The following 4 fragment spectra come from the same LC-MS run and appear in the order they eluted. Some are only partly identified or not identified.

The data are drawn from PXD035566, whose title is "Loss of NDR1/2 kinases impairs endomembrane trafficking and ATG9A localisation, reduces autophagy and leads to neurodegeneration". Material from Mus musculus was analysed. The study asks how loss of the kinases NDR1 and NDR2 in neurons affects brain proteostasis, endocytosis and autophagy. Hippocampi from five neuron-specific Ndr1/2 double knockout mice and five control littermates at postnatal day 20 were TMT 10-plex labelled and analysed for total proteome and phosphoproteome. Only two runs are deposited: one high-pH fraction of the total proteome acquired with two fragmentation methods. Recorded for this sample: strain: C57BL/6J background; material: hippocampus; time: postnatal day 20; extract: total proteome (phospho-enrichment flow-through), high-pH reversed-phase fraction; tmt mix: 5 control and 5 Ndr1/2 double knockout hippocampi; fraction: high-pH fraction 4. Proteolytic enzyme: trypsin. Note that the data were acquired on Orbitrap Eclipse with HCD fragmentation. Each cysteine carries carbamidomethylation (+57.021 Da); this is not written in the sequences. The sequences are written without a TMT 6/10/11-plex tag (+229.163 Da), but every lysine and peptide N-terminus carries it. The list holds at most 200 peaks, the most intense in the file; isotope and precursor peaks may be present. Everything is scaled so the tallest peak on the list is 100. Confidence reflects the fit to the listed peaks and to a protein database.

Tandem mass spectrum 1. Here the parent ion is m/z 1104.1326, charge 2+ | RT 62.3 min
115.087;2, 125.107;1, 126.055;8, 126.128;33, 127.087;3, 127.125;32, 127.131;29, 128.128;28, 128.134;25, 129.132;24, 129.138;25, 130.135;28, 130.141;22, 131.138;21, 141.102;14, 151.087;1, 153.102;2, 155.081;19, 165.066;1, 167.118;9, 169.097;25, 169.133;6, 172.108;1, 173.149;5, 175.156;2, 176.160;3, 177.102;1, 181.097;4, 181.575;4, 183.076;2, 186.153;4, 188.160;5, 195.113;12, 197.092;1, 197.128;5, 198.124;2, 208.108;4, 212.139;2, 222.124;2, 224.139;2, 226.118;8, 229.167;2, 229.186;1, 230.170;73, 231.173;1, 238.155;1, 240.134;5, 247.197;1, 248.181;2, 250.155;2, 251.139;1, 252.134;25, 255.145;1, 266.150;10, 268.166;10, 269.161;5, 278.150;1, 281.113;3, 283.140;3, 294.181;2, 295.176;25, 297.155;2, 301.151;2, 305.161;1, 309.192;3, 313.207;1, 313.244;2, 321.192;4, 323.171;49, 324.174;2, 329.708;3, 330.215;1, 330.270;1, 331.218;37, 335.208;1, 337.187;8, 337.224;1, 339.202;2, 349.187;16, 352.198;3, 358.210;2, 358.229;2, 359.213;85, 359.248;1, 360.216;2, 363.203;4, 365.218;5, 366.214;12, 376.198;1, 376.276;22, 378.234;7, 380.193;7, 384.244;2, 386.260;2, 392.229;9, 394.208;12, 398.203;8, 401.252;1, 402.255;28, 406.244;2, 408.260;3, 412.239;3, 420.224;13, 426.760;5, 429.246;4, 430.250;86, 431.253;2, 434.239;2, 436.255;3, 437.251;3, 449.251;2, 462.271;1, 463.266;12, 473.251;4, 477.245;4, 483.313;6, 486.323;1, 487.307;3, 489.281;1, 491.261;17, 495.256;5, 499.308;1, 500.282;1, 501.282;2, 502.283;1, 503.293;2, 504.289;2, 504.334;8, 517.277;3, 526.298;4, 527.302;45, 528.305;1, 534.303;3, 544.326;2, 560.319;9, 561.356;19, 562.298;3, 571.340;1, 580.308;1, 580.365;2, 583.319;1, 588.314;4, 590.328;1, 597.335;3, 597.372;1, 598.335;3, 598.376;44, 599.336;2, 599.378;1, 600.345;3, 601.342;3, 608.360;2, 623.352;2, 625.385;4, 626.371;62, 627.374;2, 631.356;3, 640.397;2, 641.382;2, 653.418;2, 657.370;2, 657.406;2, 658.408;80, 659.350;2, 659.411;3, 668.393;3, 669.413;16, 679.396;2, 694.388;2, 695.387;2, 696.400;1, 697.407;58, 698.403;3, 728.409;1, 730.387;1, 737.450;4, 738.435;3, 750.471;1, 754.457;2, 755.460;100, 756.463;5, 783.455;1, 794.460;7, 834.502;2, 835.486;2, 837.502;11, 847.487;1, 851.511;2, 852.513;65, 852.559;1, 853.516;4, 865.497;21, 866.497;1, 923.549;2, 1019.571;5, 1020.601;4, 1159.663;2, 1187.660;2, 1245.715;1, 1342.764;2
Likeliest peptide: EAPVAPAPGPAPAPPPGQK
Probability: 99%
Chemical formula: C96[13C]8H165N23[15N]2O27
Backbone bonds with an ion: 17 of 18
Species: Mus musculus
Measured neutral mass: 2206.251 Da
Order not shown by the fragments: P10-A11
Labelled peaks:
- 755.460: y5
- 430.250: b2
- 359.213: b1
- 658.408: y4
- 230.170: intact tag
- 852.513: y6
- 626.371: b4
- 697.407: b5
- 323.171: PAPG internal
- 527.302: b3
- 598.376: a4
- 331.218: a1
- 126.128: reporter ion
- 127.125: reporter ion
- 127.131: reporter ion
- 130.135: reporter ion
- 402.255: a2
- 128.128: reporter ion
- 129.138: reporter ion
- 169.097: AP internal
- 252.134: PGP internal
- 128.134: reporter ion
- 129.132: reporter ion
- 376.276: y1
- 130.141: reporter ion
- 865.497: b7
- 131.138: reporter ion
- 561.356: y3
- 155.081: PG internal
- 491.261: PAPGPA internal
- 669.413: a5
- 349.187: PPPG internal
- 141.102: AP-CO internal
- 420.224: PAPGP internal
- 195.113: PP internal
- 837.502: a7
- 266.150: PAP internal
- 268.166: APV internal
- 167.118: PP-CO internal
- 226.118: APG internal
- 504.334: y2
- 337.187: APAP internal
- 380.193: PPGQ internal
- 794.460: b6
- 169.133: PV-CO internal
- 197.128: PV internal
- 365.218: PVAP internal
- 756.463: y5 isotope
- 1019.571: b9
- 240.134: APA internal
- 477.245: PPPGQ internal
- 853.516: y6 isotope
- 1020.601: y8
- 363.203: PAPP internal
- 283.140: PGQ internal
- 738.435: y5-NH3
- 412.239: b2-H2O
- 487.307: y2-NH3
- 436.255: PVAPA internal
- 127.087: PG-CO internal
- 517.277: PAPPPG internal
- 659.411: y4 isotope
- 923.549: y7
- 627.374: b4 isotope
- 641.382: y4-NH3
- 679.396: b5-H2O
- 608.360: b4-H2O
- 835.486: y6-NH3
- 640.397: y4-H2O
- 339.202: APVA internal
- 1342.764: y12
- 1187.660: b11
- 324.174: PAPG internal isotope
- 431.253: b2 isotope
- 544.326: y3-NH3
- 360.216: b1 isotope
- 1159.663: a11
- 434.239: PAPAP internal
- 866.497: b7 isotope
- 847.487: b7-H2O
- 359.248: y1-NH3
- 599.378: a4 isotope
- 528.305: b3 isotope
- 486.323: y2-H2O
- 231.173: intact tag isotope
- 499.308: a3
- 1245.715: y11

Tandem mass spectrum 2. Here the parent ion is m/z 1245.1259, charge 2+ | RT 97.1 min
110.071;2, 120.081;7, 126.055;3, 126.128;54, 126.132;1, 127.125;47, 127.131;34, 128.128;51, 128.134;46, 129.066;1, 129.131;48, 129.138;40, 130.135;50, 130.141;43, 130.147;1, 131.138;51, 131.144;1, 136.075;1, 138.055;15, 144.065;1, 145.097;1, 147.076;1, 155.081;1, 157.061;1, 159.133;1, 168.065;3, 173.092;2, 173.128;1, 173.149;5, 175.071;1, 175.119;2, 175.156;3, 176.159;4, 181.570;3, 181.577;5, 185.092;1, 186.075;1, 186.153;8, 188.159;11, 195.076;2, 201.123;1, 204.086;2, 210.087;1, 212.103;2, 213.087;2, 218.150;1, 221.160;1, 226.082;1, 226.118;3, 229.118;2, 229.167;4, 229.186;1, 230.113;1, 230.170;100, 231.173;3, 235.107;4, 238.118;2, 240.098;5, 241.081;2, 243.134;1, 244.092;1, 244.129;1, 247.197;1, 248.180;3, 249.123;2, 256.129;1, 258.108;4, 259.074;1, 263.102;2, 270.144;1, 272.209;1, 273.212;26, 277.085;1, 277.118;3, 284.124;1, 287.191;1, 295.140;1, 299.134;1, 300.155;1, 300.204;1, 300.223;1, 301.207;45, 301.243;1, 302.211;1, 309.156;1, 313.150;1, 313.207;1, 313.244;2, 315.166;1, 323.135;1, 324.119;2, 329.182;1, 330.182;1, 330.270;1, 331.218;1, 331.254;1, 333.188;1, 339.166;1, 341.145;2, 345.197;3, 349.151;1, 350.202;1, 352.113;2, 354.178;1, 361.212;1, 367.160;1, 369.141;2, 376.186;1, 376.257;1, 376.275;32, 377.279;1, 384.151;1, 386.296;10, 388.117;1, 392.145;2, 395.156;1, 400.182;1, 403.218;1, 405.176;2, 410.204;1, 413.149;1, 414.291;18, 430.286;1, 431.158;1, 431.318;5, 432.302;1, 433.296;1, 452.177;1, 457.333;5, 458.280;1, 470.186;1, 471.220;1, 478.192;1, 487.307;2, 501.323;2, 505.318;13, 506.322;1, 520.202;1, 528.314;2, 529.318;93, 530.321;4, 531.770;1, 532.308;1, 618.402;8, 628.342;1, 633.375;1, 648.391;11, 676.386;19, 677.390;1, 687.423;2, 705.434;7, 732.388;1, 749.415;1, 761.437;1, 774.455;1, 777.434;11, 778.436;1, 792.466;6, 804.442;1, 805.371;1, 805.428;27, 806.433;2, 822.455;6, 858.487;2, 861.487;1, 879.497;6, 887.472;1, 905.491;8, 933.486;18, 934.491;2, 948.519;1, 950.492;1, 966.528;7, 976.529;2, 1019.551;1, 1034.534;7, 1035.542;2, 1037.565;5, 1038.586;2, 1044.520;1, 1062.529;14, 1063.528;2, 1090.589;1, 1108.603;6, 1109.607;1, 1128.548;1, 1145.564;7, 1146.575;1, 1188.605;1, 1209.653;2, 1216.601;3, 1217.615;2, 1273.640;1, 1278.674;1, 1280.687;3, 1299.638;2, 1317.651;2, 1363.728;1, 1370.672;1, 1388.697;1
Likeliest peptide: ALDFEQEM(+15.99)ATAASSSSLEK
Probability: 99%
Chemical formula: C100[13C]8H175N23[15N]2O39S
Backbone bonds with an ion: 18 of 18
Measured neutral mass: 2488.237 Da
Order not shown by the fragments: none
Labelled peaks:
- 230.170: intact tag
- 529.318: b3
- 126.128: reporter ion
- 131.138: reporter ion
- 128.128: reporter ion
- 130.135: reporter ion
- 129.131: reporter ion
- 127.125: reporter ion
- 128.134: reporter ion
- 301.207: b1
- 130.141: reporter ion
- 129.138: reporter ion
- 127.131: reporter ion
- 376.275: y1
- 805.428: b5
- 273.212: a1
- 676.386: b4
- 414.291: b2
- 933.486: b6
- 1062.529: b7
- 505.318: y2
- 777.434: a5
- 648.391: a4
- 386.296: a2
- 905.491: a6
- 618.402: y3
- 966.528: y7
- 705.434: y4
- 1034.534: a7
- 1145.564: b8-CH4SO
- 120.081: imm F
- 792.466: y5
- 879.497: y6
- 1108.603: y9
- 1037.565: y8
- 240.098: EQ-H2O internal
- 258.108: EQ internal
- 530.321: b3 isotope
- 235.107: DF-CO internal
- 277.118: FE internal
- 231.173: intact tag isotope
- 1280.687: y11
- 1216.601: b9-CH4SO
- 226.118: ATA-H2O internal
- 806.433: b5 isotope
- 405.176: FEQ internal
- 487.307: y2-H2O
- 173.092: AT internal
- 934.491: b6 isotope
- 1063.528: b7 isotope
- 501.323: a3
- 392.145: DFE internal
- 1317.651: b10-CH4SO
- 1209.653: y10
- 263.102: DF internal
- 212.103: AAS-H2O internal
- 1217.615: b9-CH4SO isotope
- 249.123: FE-CO internal
- 1035.542: a7 isotope
- 229.118: LD internal
- 687.423: y4-H2O
- 677.390: b4 isotope
- 315.166: ATAA internal
- 778.436: a5 isotope
- 230.113: AAS internal
- 131.144: reporter ion
- 1044.520: b7-H2O
- 201.123: SL internal
- 377.279: y1 isotope
- 376.186: LDF internal
- 1363.728: y12-CH4SO
- 774.455: y5-H2O
- 126.132: reporter ion
- 861.487: y6-H2O
- 155.081: AT-H2O internal
- 302.211: b1 isotope
- 1090.589: y9-H2O
- 1388.697: b11-CH4SO
- 173.128: SL-CO internal
- 948.519: y7-H2O
- 1019.551: y8-H2O
- 259.074: EM(+15.99)-H2O internal
- 277.085: EM(+15.99) internal
- 147.076: SS-CO internal
- 1109.607: y9 isotope
- 243.134: LE internal
- 1146.575: b8-CH4SO isotope
- 244.129: ATA internal
- 157.061: SS-H2O internal
- 145.097: AT-CO internal
- 175.071: SS internal
- 520.202: DFEQ internal
- 506.322: y2 isotope
- 130.147: reporter ion

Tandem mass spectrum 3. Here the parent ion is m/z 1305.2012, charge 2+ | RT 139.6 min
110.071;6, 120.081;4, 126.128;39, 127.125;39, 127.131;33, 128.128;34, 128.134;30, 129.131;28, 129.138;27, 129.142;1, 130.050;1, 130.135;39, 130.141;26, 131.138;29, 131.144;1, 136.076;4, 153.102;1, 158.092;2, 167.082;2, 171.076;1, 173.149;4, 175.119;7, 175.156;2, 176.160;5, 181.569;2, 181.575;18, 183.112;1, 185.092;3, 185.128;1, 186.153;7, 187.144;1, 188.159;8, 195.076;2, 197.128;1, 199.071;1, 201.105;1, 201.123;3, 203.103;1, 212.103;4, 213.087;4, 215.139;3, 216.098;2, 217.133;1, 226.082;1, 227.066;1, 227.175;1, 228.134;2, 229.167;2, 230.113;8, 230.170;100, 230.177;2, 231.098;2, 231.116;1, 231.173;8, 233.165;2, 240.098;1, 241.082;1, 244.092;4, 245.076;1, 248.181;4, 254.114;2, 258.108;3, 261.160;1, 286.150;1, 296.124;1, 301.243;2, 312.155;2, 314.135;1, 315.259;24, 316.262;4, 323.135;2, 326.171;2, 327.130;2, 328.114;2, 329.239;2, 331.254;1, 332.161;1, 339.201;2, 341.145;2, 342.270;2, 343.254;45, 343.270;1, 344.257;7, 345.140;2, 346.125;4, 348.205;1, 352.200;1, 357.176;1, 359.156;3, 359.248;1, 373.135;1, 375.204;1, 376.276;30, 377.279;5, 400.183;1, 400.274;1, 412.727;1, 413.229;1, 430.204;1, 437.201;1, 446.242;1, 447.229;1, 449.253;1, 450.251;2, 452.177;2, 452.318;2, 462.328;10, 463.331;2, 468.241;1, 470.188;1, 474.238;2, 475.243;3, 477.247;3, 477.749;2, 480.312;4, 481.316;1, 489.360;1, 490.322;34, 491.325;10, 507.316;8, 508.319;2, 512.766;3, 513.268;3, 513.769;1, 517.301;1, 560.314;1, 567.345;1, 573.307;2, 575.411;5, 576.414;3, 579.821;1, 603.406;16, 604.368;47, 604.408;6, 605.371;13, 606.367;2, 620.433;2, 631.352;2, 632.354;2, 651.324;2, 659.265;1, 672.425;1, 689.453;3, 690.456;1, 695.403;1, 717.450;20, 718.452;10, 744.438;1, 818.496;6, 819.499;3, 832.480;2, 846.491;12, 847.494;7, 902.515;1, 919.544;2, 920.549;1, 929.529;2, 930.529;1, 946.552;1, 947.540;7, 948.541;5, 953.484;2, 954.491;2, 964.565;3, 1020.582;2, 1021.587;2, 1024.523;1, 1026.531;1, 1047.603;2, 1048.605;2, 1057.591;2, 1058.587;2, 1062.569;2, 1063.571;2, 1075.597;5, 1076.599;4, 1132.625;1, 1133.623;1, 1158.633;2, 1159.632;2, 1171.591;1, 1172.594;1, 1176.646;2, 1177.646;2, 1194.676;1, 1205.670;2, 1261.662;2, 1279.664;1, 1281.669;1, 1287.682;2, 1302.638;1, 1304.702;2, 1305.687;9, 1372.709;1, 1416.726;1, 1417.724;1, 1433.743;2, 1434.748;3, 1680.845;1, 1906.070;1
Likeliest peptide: LFLNETQTQEITEDIPMK with an M+1 precursor
Probability: 99%
Chemical formula: C110[13C]8H192N24[15N]2O37S
Backbone bonds with an ion: 14 of 17
Species: Mus musculus
Measured neutral mass: 2608.388 Da (M+1 peak)
Order not shown by the fragments: Q9-E10, T12-E13, D14-I15
Labelled peaks:
- 230.170: intact tag
- 604.368: y3
- 343.254: b1
- 130.135: reporter ion
- 126.128: reporter ion
- 127.125: reporter ion
- 128.128: reporter ion
- 490.322: b2
- 127.131: reporter ion
- 376.276: y1
- 128.134: reporter ion
- 131.138: reporter ion
- 129.131: reporter ion
- 129.138: reporter ion
- 130.141: reporter ion
- 315.259: a1
- 717.450: b4
- 603.406: b3
- 605.371: y3 isotope
- 846.491: b5
- 718.452: b4 isotope
- 462.328: a2
- 491.325: b2 isotope
- 230.113: TQ internal
- 507.316: y2
- 947.540: b6
- 344.257: b1 isotope
- 847.494: b5 isotope
- 604.408: b3 isotope
- 818.496: a5
- 575.411: a3
- 1075.597: b7
- 377.279: y1 isotope
- 948.541: b6 isotope
- 120.081: imm F
- 346.125: TED internal
- 213.087: ET-H2O internal
- 1076.599: b7 isotope
- 244.092: NE internal
- 316.262: a1 isotope
- 212.103: TQ-H2O internal
- 359.156: ETQ internal
- 689.453: a4
- 576.414: a3 isotope
- 258.108: QE internal
- 819.499: a5 isotope
- 215.139: IT internal
- 1434.748: b10 isotope
- 1048.605: a7 isotope
- 508.319: y2 isotope
- 233.165: FL-CO internal
- 1287.682: b9-NH3
- 463.331: a2 isotope
- 327.130: NET-H2O internal
- 326.171: DIP internal
- 1058.587: b7-H2O isotope
- 1062.569: y7
- 1176.646: b8
- 1177.646: b8 isotope
- 929.529: b6-H2O
- 231.098: ET internal
- 919.544: a6
- 1047.603: a7
- 228.134: LN internal
- 328.114: TED-H2O internal
- 1158.633: b8-H2O
- 1159.632: b8-H2O isotope
- 341.145: ETQ-H2O internal
- 1304.702: precursor^2
- 1433.743: b10
- 832.480: y5
- 345.140: NET internal
- 216.098: NE-CO internal
- 1057.591: b7-H2O
- 1063.571: y7 isotope
- 920.549: a6 isotope
- 240.098: QE-H2O internal
- 187.144: IT-CO internal
- 375.204: FLN internal
- 690.456: a4 isotope
- 930.529: b6-H2O isotope
- 245.076: ED internal
- 1417.724: b10-NH3 isotope
- 197.128: IT-H2O internal
- 261.160: FL internal
- 1416.726: b10-NH3
- 226.082: NE-H2O internal
- 227.066: ED-H2O internal
- 129.142: reporter ion
- 357.176: LNE internal
- 203.103: ET-CO internal
- 131.144: reporter ion
- 359.248: y1-NH3

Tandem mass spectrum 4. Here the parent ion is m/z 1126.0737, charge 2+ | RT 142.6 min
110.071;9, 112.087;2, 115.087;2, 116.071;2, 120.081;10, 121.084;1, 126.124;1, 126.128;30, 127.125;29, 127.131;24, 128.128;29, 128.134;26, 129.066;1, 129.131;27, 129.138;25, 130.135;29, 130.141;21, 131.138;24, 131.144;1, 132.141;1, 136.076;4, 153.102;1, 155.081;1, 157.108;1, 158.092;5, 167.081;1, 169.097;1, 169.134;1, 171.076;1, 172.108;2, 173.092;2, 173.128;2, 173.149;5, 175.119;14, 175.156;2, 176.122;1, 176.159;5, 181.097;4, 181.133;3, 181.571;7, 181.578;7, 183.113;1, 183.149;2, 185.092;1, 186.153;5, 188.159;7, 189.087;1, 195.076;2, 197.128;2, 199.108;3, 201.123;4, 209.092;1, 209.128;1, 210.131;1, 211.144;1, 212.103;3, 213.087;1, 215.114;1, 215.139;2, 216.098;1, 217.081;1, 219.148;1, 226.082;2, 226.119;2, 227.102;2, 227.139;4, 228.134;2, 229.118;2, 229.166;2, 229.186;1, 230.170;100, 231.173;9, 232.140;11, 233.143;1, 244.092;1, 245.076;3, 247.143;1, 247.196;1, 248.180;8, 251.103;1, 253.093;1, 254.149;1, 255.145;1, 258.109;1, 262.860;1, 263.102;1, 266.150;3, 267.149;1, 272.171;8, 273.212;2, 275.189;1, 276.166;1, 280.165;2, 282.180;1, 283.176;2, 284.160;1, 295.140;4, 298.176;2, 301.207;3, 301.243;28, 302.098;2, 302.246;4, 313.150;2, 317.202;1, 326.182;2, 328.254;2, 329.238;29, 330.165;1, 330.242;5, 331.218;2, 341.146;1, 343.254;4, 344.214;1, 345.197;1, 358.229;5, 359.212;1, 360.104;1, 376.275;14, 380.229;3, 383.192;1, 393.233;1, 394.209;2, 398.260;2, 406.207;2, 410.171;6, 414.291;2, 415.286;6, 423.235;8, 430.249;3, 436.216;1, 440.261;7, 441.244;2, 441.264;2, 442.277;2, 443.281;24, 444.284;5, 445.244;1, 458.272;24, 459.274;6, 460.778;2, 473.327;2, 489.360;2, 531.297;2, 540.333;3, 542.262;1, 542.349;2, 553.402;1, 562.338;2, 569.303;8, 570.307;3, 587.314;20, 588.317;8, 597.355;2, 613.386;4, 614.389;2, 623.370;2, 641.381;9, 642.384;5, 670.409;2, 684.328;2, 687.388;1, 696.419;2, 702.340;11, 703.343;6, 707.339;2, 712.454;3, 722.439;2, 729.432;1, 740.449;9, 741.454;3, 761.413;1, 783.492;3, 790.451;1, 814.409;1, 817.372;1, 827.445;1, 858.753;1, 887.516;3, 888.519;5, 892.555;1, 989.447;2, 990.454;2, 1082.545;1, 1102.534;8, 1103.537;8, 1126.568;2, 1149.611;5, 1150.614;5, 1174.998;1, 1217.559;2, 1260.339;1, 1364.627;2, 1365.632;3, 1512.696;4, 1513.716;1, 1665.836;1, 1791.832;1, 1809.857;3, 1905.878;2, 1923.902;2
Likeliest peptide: VNPTVFFDITADDEP(+15.99)LGR
Probability: 75%
Lower-ranked matches: other (confidence 25%)
Measured neutral mass: 2250.133 Da
Labelled peaks:
- 230.170: intact tag
- 126.128: reporter ion
- 128.128: reporter ion
- 130.135: reporter ion
- 329.238: b1
- 127.125: reporter ion
- 301.243: a1
- 129.131: reporter ion
- 128.134: reporter ion
- 129.138: reporter ion
- 127.131: reporter ion
- 458.272: y4
- 443.281: b2
- 131.138: reporter ion
- 130.141: reporter ion
- 587.314: y5
- 175.119: y1
- 232.140: y2
- 702.340: y6
- 120.081: imm F
- 231.173: intact tag isotope
- 641.381: b4
- 740.449: b5
- 569.303: y5-H2O
- 1102.534: y10
- 1103.537: y10 isotope
- 588.317: y5 isotope
- 440.261: y4-H2O
- 415.286: a2
- 703.343: y6 isotope
- 410.171: FFD internal
- 459.274: y4 isotope
- 1150.614: b8 isotope
- 1149.611: b8
- 330.242: b1 isotope
- 158.092: y1-NH3
- 642.384: b4 isotope
- 444.284: b2 isotope
- 181.097: PT-H2O internal
- 227.139: P(+15.99)L internal
- 295.140: NPT-H2O internal
- 201.123: TV internal
- 302.246: a1 isotope
- 613.386: a4
- 540.333: b3
- 199.108: PT internal
- 245.076: DE internal
- 887.516: b6
- 212.103: NP internal
- 741.454: b5 isotope
- 570.307: y5-H2O isotope
- 712.454: a5
- 280.165: PTV-H2O internal
- 298.176: PTV internal
- 623.370: b4-H2O
- 394.209: VFF internal
- 215.139: IT internal
- 684.328: y6-H2O
- 990.454: y9 isotope
- 173.128: TV-CO internal
- 112.087: imm R-NH3
- 197.128: IT-H2O internal
- 441.244: y4-NH3
- 614.389: a4 isotope
- 707.339: PTVFFD internal
- 441.264: y4-H2O isotope
- 1217.559: y11
- 989.447: y9
- 229.118: DI internal
- 313.150: NPT internal
- 722.439: b5-H2O
- 1364.627: y12
- 173.092: TA internal
- 302.098: ADD internal
- 1905.878: y17-NH3
- 1791.832: y16-NH3
- 445.244: PTVF internal
- 157.108: y1-H2O
- 217.081: DE-CO internal
- 330.165: DIT internal
- 284.160: P(+15.99)LG internal
- 817.372: y7
- 155.081: TA-H2O internal
- 233.143: y2 isotope
- 131.144: reporter ion
- 132.141: reporter ion isotope
- 183.113: TV-H2O internal
- 126.124: reporter ion
- 176.122: y1 isotope
- 121.084: imm F isotope
- 247.143: VF internal
- 360.104: DDE internal
- 215.114: y2-NH3
- 219.148: VF-CO internal
- 263.102: FD internal